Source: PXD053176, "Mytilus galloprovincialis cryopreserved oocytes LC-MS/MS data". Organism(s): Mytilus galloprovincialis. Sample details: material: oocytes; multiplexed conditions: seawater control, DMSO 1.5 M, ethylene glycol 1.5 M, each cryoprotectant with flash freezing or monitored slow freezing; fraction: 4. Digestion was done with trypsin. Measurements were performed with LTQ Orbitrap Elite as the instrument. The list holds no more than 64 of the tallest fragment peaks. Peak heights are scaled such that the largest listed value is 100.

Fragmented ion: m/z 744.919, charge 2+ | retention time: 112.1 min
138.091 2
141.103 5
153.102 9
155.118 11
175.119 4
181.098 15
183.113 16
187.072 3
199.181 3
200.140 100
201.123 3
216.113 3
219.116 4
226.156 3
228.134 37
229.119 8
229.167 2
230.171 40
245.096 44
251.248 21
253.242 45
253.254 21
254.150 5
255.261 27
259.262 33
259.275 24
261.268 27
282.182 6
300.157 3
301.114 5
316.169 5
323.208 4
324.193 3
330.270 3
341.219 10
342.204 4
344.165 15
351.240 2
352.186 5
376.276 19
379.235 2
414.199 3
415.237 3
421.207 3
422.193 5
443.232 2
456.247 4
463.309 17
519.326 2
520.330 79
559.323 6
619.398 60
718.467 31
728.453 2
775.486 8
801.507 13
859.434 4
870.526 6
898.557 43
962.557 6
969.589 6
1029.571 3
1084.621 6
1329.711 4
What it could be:
1) NLLDAPM(+15.99)VVGSK(+229.16) (0.99)
Elemental formula: C62[13C]4H114N15[15N]O20S
Bonds covered: 9 of 11
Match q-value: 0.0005
Ions assigned: 187.07 DA internal; 200.14 a2; 201.12 LD-CO internal; 228.13 b2; 229.12 LD internal; 230.17 intact tag; 245.10 PM(+15.99) internal; 300.16 LDA internal; 323.21 b3-H2O; 324.19 b3-NH3; 341.22 b3; 342.20 LLD internal; 344.17 PM(+15.99)V internal; 376.28 y1; 443.23 PM(+15.99)VV internal; 456.25 b4; 463.31 y2; 520.33 y3; 619.40 y4; 718.47 y5; 801.51 y6-CH4SO; 898.56 y7-CH4SO; 962.56 y7; 969.59 y8-CH4SO; 1084.62 y9-CH4SO